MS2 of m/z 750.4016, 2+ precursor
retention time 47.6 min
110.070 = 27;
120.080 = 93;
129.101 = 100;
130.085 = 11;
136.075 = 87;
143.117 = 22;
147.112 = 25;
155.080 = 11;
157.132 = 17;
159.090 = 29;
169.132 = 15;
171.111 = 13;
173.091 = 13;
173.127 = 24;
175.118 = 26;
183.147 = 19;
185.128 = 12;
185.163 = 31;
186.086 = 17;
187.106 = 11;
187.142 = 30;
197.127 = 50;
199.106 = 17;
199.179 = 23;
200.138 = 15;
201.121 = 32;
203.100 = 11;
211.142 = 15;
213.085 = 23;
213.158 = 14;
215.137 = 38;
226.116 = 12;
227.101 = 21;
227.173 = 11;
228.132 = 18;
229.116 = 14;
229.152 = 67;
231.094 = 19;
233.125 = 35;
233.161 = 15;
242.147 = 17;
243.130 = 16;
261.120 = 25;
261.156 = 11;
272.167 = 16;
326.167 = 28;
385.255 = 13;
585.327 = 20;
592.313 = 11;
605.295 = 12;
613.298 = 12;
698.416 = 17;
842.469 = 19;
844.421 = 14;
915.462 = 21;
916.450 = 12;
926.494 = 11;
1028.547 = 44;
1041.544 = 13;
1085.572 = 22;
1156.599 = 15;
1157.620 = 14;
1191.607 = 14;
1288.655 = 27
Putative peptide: ITEAGLAYAHPFPL (0.99)
Modified residues: none
Molecular formula: C72H106N16O19
Theoretical neutral mass: 1498.7820 Da
Mass error: +4.4 ppm
Bonds covered: 7 of 13
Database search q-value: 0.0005
Neutral mass: 1498.789 Da
Termini: one end was not made by the enzyme
Ions assigned: y2 (229.152); y7 (844.421); y8 (915.462); y9 (1028.547); y10 (1085.572); y11 (1156.599); b2 (215.137); b6 (585.327); y2-H2O (211.142); b2-H2O (197.127); b3-H2O (326.167); a2 (187.142); int. AGL (242.147); Imm-H (110.070); Imm-F (120.080); Imm-Y (136.075)

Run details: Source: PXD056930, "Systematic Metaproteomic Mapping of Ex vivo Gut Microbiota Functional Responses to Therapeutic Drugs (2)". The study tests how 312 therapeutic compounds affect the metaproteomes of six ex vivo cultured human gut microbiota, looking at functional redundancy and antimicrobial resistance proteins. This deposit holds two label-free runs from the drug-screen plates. The sample: organism: human gut metagenome; material: feces (ex vivo cultured gut microbiota). The peptides result from digestion with trypsin. Spectra were recorded on Orbitrap Exploris 480 using HCD fragmentation.